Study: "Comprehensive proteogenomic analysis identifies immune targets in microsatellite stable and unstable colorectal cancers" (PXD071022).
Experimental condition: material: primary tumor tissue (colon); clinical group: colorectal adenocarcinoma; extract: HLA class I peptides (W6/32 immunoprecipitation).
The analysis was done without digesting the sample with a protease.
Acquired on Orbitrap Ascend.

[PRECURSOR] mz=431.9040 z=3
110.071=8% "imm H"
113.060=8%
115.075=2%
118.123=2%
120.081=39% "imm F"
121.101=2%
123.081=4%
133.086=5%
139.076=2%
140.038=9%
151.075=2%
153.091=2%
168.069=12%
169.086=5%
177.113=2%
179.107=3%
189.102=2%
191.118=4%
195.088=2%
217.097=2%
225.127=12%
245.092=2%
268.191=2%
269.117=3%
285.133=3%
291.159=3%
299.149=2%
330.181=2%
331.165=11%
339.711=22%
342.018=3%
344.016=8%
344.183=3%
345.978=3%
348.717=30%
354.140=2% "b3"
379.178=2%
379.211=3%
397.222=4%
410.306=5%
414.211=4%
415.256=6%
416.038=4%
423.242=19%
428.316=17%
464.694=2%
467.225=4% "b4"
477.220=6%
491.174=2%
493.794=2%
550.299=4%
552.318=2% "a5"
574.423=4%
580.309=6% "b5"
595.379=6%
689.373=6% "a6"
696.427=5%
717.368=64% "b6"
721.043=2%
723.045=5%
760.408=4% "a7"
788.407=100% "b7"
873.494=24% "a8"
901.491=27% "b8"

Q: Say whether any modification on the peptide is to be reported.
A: None.

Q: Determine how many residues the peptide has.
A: 11 amino acid residues.

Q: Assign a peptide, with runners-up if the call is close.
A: THDILHAIINF
Probability: 95%

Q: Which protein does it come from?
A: DmX-like protein 1 (DMXL1, Q9Y485), residues 2205 to 2215.

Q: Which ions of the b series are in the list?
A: b3, b4, b5, b6, b7 and b8.

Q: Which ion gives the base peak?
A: The signal at m/z 788.407 corresponds to b7, namely the first 7 residues (THDILHA), charge 1+.

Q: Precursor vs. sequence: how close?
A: Referenced to the computed m/z of 431.9032, the error is +1.9 ppm.